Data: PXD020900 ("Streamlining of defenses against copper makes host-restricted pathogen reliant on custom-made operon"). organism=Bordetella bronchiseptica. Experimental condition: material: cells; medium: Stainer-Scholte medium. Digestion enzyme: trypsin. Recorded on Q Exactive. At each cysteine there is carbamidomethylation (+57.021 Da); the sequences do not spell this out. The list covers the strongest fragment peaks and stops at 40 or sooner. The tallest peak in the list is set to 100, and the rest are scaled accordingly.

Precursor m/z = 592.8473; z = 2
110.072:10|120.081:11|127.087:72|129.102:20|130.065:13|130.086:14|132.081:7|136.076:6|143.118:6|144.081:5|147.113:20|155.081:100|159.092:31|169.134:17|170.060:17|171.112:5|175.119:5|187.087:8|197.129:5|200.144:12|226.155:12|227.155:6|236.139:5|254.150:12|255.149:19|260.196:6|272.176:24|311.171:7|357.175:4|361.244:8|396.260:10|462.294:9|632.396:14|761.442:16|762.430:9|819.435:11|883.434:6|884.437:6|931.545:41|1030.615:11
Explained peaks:
a2 127.087
y1-H2O 129.102
y1-NH3 130.086
int GL-CO 143.118
y1 147.113
b2 155.081
int PV-CO 169.134
int GL 171.112
int PV 197.129
a3 226.155
b3-H2O 236.139
b3 254.150
y2 260.196
b4 311.171
int GLEG 357.175
y3 361.244
y4 462.294
y6 632.396
y7 761.442
y9 931.545
y10 1030.615
Candidate: GPVGLEGLTTLK (high, 99%)
Mods: none | Formula: C53H93N13O17 | Calculated mass: 1183.6812 Da | Precursor error: -1.0 ppm | Intensity explained: 65% | Backbone bonds with an ion: 9 of 11 | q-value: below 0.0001 | Protein match: Gamma-glutamyl phosphate reductase (proA, Q7WH30) | Residues: 397-408 | Precursor neutral mass: 1183.680 Da